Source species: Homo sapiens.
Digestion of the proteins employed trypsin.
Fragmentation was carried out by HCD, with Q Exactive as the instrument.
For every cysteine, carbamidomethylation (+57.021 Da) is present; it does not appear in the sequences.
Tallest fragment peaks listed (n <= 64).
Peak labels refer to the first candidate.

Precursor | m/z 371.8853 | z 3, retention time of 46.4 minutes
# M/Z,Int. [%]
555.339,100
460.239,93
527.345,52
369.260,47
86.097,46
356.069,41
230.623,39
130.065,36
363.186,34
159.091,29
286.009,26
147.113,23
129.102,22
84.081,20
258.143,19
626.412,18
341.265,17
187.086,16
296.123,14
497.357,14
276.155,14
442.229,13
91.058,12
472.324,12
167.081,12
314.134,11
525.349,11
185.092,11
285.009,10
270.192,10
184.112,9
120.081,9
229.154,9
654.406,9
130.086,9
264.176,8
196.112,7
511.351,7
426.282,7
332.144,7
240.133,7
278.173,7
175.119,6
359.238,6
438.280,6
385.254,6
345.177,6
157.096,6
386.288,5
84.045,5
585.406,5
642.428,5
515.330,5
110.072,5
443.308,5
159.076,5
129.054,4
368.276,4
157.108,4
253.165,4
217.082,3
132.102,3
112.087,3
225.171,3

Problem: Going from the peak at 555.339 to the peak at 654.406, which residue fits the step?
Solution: The gap amounts to 99.067; the matching residue is valine (V) at residue mass 99.068.

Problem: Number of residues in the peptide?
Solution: It contains 9 residues.

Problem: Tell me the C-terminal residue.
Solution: Lysine, i.e. K.

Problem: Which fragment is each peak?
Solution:
y1	147.11
y2	276.16
y3	363.19
y4	460.24
y4++	230.62
b2	270.19
b3	369.26
b4	555.34
b4++	278.17
b5	654.41
y1-H2O	129.10
y1-NH3	130.09
y2-H2O	258.14
y3-H2O	345.18
y4-H2O	442.23
b2-NH3	253.17
a3	341.27
a4	527.35
a5	626.41
int PS-CO	157.10
int PS-H2O	167.08
int PS	185.09
int SE	217.08
int PSE-H2O	296.12
int PSE	314.13
imm E-H2O	84.05
imm K-NH3	84.08
imm L/I	86.10
imm R-NH3	112.09
imm W	159.09

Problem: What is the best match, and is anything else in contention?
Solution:
* RLVWVPSEK - 0.99

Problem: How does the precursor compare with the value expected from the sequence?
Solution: The m/z should be 371.8854 in theory, so the error is -0.1 ppm.